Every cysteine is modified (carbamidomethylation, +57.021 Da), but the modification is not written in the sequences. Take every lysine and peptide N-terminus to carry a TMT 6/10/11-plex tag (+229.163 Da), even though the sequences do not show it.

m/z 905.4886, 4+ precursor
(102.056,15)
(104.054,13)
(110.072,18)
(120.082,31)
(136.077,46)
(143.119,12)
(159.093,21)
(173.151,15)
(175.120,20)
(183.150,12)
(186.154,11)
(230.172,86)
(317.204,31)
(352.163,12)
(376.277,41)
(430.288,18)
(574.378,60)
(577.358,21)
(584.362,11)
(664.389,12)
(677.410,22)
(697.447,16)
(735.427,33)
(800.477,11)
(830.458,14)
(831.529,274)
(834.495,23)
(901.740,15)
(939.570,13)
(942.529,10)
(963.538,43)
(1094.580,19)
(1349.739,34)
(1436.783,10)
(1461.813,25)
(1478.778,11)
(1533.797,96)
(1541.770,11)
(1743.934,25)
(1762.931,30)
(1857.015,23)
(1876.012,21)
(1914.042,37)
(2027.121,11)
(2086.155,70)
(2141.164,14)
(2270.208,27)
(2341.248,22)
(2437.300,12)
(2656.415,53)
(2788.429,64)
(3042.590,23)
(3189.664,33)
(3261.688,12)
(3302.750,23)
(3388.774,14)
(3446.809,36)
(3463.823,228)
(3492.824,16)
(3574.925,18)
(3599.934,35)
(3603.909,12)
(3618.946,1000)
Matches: {"SLFSAVEMAPRDPILGLNEAFNADTRPTK": "confident"}
Cleavages seen: 19 of 28
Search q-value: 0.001
Protein: Aminotransferase (tyrB1, Q0KCH9)
Residues: 2-30
Species: Cupriavidus necator
Precursor neutral mass: 3617.925 Da
Annotated peaks: 3618.946 p; 831.529 y5; 1533.797 b12; 230.172 tag ion; 2086.155 y17; 2788.429 b24; 574.378 y3; 2656.415 y22; 963.538 b7; 376.277 y1; 1914.042 b16; 1349.739 y10; 735.427 b5; 3189.664 y27; 120.082 F immonium; 317.204 b1; 1762.931 y14; 2270.208 b19; 1743.934 b14; 1857.015 b15; 3302.750 y28; 3042.590 y26; 834.495 b6; 2341.248 b20; 1876.012 y15; 577.358 b3; 1094.580 b8; 430.288 b2; 102.056 E immonium; 2141.164 b18; 104.054 M immonium; 664.389 b4; 2437.300 y20-NH3; 2027.121 b17; 1478.778 y11

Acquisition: The sample under study is from Cupriavidus necator H16. Sample details: strain: H16; material: cells. The protein sample was treated with trypsin for digestion. Measured on Q Exactive. The peak lists were processed by MaxQuant, which moves fragments of known charge to their 1+ m/z.